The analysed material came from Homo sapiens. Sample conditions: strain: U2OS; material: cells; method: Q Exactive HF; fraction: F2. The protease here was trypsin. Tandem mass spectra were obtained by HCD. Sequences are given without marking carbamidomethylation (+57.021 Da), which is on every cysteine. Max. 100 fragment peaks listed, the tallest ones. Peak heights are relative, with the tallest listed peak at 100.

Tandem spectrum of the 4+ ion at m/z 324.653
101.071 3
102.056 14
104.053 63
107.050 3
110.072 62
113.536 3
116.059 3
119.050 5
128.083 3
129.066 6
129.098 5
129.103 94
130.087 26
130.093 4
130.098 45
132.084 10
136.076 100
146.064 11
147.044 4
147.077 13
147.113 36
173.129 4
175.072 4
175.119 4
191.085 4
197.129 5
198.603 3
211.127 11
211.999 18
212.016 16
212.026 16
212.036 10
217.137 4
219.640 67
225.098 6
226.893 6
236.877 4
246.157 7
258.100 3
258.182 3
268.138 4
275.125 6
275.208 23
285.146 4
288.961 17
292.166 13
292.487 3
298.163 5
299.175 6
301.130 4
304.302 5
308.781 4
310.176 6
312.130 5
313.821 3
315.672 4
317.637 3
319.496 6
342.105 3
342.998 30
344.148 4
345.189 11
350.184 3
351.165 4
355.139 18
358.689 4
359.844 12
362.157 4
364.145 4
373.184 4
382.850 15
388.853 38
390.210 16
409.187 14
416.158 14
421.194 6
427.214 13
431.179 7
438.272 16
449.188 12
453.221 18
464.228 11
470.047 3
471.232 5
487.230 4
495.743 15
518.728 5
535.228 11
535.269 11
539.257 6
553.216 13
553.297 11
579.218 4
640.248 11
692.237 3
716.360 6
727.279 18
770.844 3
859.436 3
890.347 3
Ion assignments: 147.113 [y1 +K]; 275.208 [y2 +K]; 438.272 [y3 +Y]; 219.640 [y3 2+]; 553.297 [y4 +D]; 716.360 [y5 +Y]; 358.689 [y5 2+]; 427.214 [y6 2+ +H]; 285.146 [y6 3+]; 495.743 [y7 2+ +H]; 539.257 [y8 2+ +S]; 359.844 [y8 3+]; 388.853 [y9 3+ +S]; 129.103 [y1-H2O]; 130.087 [y1-NH3]; 258.182 [y2-NH3]; 211.127 [y3-NH3 2+]; 487.230 [y7-NH3 2+]; 191.085 [a2]; 147.077 [SS-CO internal]; 175.072 [SS internal]; 225.098 [SH internal]; 275.125 [HH internal]; 292.166 [YK internal]; 301.130 [HY internal]; 312.130 [SSH internal]; 344.148 [SHH-H2O internal]; 362.157 [SHH internal]; 416.158 [HYD internal]; 449.188 [SSHH internal]; 553.216 [HHYD internal]; 579.218 [HYDY internal]; 104.053 [immonium M]; 110.072 [immonium H]; 136.076 [immonium Y]
Match: MSSHHYDYKK
Estimated probability: 99%
Runners-up: none
PTMs: none; Theoretical neutral mass: 1294.5765 Da; Species: Homo sapiens; Measured neutral mass: 1294.583 Da